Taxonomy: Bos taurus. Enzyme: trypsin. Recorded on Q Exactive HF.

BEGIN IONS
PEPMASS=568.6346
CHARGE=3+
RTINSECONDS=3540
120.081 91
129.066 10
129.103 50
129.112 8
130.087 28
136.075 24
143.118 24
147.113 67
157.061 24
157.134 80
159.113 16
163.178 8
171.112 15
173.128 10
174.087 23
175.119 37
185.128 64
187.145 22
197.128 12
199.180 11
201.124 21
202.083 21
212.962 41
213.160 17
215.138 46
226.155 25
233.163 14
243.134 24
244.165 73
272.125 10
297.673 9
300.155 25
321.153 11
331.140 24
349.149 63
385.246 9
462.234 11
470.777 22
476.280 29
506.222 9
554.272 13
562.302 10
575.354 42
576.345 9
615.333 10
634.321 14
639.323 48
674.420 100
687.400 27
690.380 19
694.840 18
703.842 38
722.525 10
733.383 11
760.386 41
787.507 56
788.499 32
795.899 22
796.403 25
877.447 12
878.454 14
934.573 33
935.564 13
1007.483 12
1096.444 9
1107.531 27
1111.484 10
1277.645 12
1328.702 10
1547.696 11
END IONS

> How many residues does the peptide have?
Length: 15 residues.

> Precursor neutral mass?
In daltons, 1702.882, from (m/z − 1.00728) × 3.

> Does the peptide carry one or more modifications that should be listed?
None to report.

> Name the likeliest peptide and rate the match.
{"LALEGLTEDKENLMK": 0.99}

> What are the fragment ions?
mz,ion
129.10,y1-H2O
130.09,y1-NH3
147.11,y1
157.13,a2
185.13,b2
300.16,internal-LEG
554.27,y9^2
634.32,y5
639.32,y11^2
694.84,y12-H2O^2
703.84,y12^2
760.39,y13^2
795.90,y14^2
796.40,y14^2 M+1
877.45,y7
1107.53,y9
1277.65,y11